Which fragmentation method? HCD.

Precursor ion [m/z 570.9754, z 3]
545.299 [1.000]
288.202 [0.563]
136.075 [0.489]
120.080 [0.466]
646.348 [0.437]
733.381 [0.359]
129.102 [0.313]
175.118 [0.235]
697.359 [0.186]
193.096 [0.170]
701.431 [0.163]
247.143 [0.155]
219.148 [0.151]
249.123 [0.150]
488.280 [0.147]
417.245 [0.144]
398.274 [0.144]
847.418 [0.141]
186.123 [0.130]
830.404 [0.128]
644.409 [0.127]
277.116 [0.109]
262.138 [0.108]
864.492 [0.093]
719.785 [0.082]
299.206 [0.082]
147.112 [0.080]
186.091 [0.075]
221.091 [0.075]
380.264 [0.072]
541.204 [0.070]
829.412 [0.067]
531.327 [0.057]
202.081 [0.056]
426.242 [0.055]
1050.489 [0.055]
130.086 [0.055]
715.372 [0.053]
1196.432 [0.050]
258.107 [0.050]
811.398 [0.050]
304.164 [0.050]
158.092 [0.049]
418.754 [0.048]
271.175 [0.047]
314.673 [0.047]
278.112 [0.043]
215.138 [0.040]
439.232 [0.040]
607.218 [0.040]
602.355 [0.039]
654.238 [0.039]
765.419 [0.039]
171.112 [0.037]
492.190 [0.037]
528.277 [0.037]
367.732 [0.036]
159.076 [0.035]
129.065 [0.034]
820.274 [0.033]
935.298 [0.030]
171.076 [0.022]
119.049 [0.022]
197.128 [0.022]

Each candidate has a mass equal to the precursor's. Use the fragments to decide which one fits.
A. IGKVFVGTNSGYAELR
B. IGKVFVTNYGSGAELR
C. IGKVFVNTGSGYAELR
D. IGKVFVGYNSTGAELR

(D)
How many b and y ions match? 9 for A, 9 for B, 8 for C and 14 for D.

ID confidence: confident
Ion assignments:
545.299: y(5)
288.202: y(2)
136.075: Y immonium
120.080: F immonium
646.348: y(6)
733.381: y(7)
175.118: y(1)
193.096: internal GY-CO
701.431: b(7)
247.143: internal VF
219.148: internal VF-CO
488.280: y(4)
417.245: y(3)
398.274: b(4)
847.418: y(8)
186.123: internal GK
830.404: y(8)-NH3
644.409: b(6)
864.492: b(8)
299.206: b(3)
221.091: internal GY
380.264: b(4)-H2O
829.412: y(8)-H2O
202.081: internal NS
715.372: y(7)-H2O
258.107: internal GAE
304.164: internal FVG
158.092: y(1)-NH3
271.175: y(2)-NH3
314.673: y(6)-H2O++
278.112: internal YN
171.112: b(2)
528.277: y(5)-NH3
159.076: internal TG
129.065: internal GA